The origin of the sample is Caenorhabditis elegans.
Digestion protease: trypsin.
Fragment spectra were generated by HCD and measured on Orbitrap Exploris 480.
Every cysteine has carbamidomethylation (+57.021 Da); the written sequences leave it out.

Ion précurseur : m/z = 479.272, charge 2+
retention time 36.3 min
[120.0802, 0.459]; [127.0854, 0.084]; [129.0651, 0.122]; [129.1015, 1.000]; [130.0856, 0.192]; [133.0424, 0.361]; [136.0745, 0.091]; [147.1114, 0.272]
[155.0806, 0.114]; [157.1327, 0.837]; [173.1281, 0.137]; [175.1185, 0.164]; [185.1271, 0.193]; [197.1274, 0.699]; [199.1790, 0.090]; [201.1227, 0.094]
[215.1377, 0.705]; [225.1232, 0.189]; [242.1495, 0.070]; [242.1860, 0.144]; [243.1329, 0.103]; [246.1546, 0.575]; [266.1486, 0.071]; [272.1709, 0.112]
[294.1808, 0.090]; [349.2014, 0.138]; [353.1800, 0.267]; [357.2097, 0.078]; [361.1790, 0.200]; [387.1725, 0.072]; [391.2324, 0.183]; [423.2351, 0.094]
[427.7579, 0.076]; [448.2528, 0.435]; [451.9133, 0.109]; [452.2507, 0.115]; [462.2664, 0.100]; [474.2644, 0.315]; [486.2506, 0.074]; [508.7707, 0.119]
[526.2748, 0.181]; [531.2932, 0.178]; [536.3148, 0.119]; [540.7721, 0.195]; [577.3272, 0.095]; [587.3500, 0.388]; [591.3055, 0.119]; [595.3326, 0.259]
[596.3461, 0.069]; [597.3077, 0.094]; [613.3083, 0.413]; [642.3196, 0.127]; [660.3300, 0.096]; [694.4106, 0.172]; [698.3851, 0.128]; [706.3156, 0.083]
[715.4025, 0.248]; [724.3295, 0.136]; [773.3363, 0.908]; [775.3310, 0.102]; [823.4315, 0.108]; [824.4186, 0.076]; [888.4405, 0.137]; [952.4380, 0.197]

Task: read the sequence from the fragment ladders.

The precursor ion at m/z 479.272 carries charge 2+, so its neutral mass is 956.529 Da.

y ladder as read from the C-terminus, with water plus a proton (19.018) as the base:
y1 175.1185: +156.1007 = R
y2 246.1546: +71.0361 = A
y3 361.1790: +115.0244 = D
y4 474.2644: +113.0854 = L/I
y5 587.3500: +113.0856 = L/I
y6 715.4025: +128.0525 = Q
Mass difference, last y ion to MH+: 242.13 = a gap that may be E + L/I, or K + N (this step gives no order)

Sequence with mass gaps: [242.13]QLLDAR. Leu and Ile weigh the same, so both are written L.

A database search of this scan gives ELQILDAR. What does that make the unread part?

EL accounts for the 242.13 gap (calc. 242.127).
The whole peptide comes to 956.529 Da, against 956.529 measured.

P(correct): 0.99
Ion assignments: 175.1185 (y1); 246.1546 (y2); 361.1790 (y3); 474.2644 (y4); 587.3500 (y5); 294.1808 (y5^2); 715.4025 (y6); 243.1329 (b2); 698.3851 (y6-NH3); 349.2014 (y6-H2O^2); 225.1232 (b2-H2O); 353.1800 (b3-H2O); 215.1377 (a2)